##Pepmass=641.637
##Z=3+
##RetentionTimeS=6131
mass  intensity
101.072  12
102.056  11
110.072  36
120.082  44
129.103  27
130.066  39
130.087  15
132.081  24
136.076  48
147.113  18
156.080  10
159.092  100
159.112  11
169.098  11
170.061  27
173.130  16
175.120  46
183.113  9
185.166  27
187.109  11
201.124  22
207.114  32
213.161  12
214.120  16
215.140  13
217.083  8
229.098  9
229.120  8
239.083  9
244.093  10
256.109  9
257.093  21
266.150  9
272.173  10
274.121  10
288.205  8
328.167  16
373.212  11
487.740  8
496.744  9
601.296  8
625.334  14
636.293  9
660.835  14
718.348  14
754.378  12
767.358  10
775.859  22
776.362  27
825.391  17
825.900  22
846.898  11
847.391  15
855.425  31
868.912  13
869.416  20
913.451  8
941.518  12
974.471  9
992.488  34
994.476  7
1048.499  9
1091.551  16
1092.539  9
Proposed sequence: WSVDDTQVHTEYSSLR, 0.99
Modified residues: none
Formula: C83H123N23O30
Calculated monoisotopic mass: 1921.8806 Da
Explained intensity: 55%
Species: Homo sapiens
Observed mass: 1921.889 Da
Peak identities:
101.072: imm(Q)
102.056: imm(E)
110.072: imm(H)
136.076: imm(Y)
159.092: imm(W)
169.098: internal-SV-H2O
173.130: internal-SL-CO
175.120: y1
183.113: internal-SL-H2O
187.109: internal-SV
201.124: internal-SL
217.083: internal-DT
256.109: b2-H2O
274.121: b2
288.205: y2
487.740: y8-H2O^2
496.744: y8^2
625.334: y5
660.835: y11^2
718.348: y12^2
754.378: y6
775.859: y13^2
776.362: y13^2 iso1
825.391: y14^2
825.900: y14^2 iso1
855.425: y7
868.912: y15^2
869.416: y15^2 iso1
974.471: y8-H2O
992.488: y8
1091.551: y9

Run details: Sampled organism(s): Homo sapiens. MS2 fragmentation method: HCD.